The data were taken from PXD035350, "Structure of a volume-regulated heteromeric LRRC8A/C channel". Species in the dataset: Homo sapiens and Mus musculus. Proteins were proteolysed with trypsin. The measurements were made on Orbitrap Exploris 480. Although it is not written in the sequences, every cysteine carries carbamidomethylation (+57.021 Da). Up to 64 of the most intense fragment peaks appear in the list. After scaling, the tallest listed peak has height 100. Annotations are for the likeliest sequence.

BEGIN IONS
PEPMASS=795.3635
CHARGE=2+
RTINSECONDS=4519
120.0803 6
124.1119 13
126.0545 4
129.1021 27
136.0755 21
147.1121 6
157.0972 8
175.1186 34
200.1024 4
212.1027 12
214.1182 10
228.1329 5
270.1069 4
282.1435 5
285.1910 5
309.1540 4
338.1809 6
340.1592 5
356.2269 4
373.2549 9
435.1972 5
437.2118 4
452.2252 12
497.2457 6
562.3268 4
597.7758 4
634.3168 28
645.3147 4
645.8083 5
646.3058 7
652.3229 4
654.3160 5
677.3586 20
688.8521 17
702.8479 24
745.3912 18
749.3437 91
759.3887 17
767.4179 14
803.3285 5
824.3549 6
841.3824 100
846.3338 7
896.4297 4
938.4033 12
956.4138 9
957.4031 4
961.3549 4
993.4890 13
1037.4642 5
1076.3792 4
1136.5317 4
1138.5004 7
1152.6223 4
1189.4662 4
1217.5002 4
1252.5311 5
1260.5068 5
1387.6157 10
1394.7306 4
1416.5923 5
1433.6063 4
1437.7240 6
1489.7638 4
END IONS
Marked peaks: 175.1186 [y1], 338.1809 [y2], 452.2252 [y3], 841.3824 [y6], 956.4138 [y7], 157.0972 [b2], 214.1182 [b3], 634.3168 [b7], 749.3437 [b8], 1138.5004 [b11], 1252.5311 [b12], 435.1972 [y3-NH3], 824.3549 [y6-NH3], 938.4033 [y7-H2O], 1189.4662 [y9-NH3], 1260.5068 [y10-NH3], 1416.5923 [y12-NH3], 129.1021 [a2], 228.1329 [int. GVA], 136.0755 [imm Y]
Best match: GVGVALDDPYENYR + a sodium ion in place of a proton (+21.982 Da) (site open)
Estimated confidence: highly likely
Next best: -